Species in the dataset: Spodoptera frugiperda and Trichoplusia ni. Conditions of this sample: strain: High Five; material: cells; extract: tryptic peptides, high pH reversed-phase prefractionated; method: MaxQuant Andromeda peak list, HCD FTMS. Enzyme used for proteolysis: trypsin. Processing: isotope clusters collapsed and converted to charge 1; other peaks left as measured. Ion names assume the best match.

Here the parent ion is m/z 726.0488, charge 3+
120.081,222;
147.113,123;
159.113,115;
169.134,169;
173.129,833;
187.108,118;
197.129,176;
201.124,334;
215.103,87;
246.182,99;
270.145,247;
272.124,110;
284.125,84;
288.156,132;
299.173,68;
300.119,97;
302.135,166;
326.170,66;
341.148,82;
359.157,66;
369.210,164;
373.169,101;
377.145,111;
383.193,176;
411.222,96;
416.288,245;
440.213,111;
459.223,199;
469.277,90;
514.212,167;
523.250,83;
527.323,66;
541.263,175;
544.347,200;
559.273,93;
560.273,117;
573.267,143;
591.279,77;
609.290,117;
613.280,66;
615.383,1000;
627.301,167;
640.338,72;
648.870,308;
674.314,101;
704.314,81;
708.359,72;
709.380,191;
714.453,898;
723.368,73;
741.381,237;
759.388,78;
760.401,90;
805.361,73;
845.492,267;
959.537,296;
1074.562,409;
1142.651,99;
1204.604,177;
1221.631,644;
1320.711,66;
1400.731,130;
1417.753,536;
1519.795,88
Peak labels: immonium F at 120.081, y1 at 147.113, internal SV-CO at 159.113, internal PV-CO at 169.134, a2 at 173.129, internal SV at 187.108, internal PV at 197.129, b2 at 201.124, internal VD at 215.103, y2 at 246.182, b3-H2O at 270.145, internal VDG at 272.124, internal SVD-H2O at 284.125, b3 at 288.156, internal VAQ at 299.173, internal SVD at 302.135, internal SVDG at 359.157, b4-H2O at 369.210, internal DGVT at 373.169, internal FDN at 377.145, y4 at 416.288, internal PVFD at 459.223, y5-NH3 at 527.323, b6-H2O at 541.263, y5 at 544.347, b6 at 559.273, internal PVFDN at 573.267, y6 at 615.383, y13++ at 709.380, y7 at 714.453, b8-H2O at 741.381, b8 at 759.388, y8 at 845.492, y9 at 959.537, y10 at 1074.562, y11-NH3 at 1204.604, y11 at 1221.631, y12 at 1320.711, y13-NH3 at 1400.731, y13 at 1417.753
Suggested sequence: SISVDGVTPVFDNMVAQGLVK, strong, 90%
Molecular formula: C96H158N24O31S; Precursor error: +0.0 ppm; Share of listed intensity explained: 79%; Residues the ladder does not order: S1-I2, V4-G6, V7-T8, G18-L19